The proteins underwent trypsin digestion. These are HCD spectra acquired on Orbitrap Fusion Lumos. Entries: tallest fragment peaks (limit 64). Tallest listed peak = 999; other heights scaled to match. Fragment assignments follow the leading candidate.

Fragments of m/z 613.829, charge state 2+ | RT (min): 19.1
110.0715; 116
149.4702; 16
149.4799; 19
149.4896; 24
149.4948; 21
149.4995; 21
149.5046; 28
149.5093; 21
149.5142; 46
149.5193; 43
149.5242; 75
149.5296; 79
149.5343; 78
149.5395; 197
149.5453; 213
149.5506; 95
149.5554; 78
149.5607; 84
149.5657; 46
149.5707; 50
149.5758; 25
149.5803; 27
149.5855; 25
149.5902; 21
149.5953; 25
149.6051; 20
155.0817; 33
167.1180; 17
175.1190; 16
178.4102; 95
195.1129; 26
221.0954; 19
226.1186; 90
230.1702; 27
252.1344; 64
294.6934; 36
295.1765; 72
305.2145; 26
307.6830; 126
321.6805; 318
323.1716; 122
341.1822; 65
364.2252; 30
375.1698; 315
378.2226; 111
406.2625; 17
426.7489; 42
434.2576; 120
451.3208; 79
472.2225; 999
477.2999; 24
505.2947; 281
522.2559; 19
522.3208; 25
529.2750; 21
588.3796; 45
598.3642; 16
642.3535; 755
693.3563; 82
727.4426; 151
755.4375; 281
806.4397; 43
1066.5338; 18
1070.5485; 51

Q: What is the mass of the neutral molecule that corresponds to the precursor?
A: Taking the proton mass 1.00728 off the m/z and then multiplying by 2 gives 1225.643 Da.

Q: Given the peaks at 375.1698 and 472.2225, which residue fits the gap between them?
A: Gap 97.0527: proline (P), residue mass 97.0528.

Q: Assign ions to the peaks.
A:
mz,ion
221.0954,y2 +AM
375.1698,y4 +PG
472.2225,y5 +P
434.2576,b1 +(tmtpro)-E
505.2947,b2 +A
642.3535,b3 +H
755.4375,b4 +L
378.2226,b4 2+
426.7489,b5 2+ +P
406.2625,a1
477.2999,a2
727.4426,a4
155.0817,int. PG
167.1180,int. PP-CO
195.1129,int. PP
226.1186,int. PGA
252.1344,int. PPG
323.1716,int. PPGA
110.0715,Imm-H
305.2145,intact tag

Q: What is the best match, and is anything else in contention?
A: (tmtpro)-EAHLPPGAM (firm)

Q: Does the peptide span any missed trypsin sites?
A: No, none.

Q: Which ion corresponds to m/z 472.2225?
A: The peak at m/z 472.2225 is y5: the last 5 residues (PPGAM), charge 1+.

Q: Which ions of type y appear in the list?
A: y2, y4 and y5.